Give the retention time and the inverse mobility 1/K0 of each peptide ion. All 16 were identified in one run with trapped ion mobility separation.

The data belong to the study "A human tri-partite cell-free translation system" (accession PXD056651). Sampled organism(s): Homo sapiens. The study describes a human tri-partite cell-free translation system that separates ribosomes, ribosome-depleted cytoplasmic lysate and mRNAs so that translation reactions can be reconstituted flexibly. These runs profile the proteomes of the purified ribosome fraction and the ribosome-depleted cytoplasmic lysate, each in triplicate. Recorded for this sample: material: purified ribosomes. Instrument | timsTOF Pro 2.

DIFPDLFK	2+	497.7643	100.5	0.814
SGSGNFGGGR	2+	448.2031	9.8	0.747
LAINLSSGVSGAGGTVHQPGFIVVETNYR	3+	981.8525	87.8	1.057
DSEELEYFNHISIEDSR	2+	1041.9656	75.7	1.171
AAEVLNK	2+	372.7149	14.0	0.707
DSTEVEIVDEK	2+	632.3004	42.3	0.910
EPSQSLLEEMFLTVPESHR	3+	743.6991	101.7	0.954
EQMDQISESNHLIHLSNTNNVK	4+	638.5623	53.9	0.900
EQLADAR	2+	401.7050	12.5	0.776
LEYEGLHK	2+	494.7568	24.4	0.827
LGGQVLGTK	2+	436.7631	29.2	0.763
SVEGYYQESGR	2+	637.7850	25.6	0.910
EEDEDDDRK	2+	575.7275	1.4	0.831
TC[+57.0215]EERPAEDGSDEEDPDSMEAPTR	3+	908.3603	31.6	0.941
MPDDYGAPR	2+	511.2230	27.2	0.824
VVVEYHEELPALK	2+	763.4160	60.8	1.063